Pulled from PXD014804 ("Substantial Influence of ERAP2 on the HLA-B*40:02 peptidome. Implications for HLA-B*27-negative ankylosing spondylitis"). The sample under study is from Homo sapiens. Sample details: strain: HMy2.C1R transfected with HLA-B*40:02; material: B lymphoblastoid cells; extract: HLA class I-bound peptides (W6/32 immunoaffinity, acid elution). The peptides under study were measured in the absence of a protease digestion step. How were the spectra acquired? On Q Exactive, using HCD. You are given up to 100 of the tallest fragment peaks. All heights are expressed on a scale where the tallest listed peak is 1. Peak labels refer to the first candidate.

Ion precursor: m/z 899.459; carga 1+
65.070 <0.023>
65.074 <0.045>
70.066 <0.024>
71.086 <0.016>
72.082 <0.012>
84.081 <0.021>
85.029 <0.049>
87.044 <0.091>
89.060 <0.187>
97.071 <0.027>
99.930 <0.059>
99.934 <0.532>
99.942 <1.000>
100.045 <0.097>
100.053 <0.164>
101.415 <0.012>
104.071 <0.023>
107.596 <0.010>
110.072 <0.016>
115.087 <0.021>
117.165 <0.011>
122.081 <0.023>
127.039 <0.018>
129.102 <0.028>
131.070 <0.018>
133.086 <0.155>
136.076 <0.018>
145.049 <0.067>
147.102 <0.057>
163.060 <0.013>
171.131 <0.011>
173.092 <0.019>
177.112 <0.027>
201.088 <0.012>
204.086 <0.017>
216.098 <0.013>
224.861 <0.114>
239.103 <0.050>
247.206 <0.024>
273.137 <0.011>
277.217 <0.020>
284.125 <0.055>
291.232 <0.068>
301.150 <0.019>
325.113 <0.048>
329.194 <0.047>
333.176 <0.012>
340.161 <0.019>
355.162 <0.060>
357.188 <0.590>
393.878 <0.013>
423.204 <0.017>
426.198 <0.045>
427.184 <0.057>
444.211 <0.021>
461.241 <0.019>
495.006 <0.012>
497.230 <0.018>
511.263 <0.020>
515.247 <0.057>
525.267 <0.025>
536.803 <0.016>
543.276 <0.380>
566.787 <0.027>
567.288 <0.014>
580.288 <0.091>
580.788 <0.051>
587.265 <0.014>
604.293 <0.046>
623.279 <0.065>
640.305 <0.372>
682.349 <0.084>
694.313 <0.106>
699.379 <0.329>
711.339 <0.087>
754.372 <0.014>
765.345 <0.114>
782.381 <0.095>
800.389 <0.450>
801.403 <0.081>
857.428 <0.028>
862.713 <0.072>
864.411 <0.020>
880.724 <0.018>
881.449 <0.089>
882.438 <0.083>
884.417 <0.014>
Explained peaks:
543.276 → y6
699.379 → y7
201.088 → b2
357.188 → b3
511.263 → b5
640.305 → b6
711.339 → b7
782.381 → b8
525.267 → y6-H2O
682.349 → y7-NH3
623.279 → b6-NH3
694.313 → b7-NH3
765.345 → b8-NH3
173.092 → a2
329.194 → a3
881.449 → precursor-H2O
882.438 → precursor-NH3
284.125 → int. PGE
355.162 → int. PGEA
426.198 → int. PGEAA
70.066 → immonium P
72.082 → immonium V
Sequences that fit:
#1 AERPGEAAV | 0.99
Formula: C37H62N12O14
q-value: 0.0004
Protein: Myristoylated alanine-rich C-kinase substrate (MARCKS, P29966)
Protein's organism: Homo sapiens
Order not fixed by the main ion series: A1-E2, P4-G5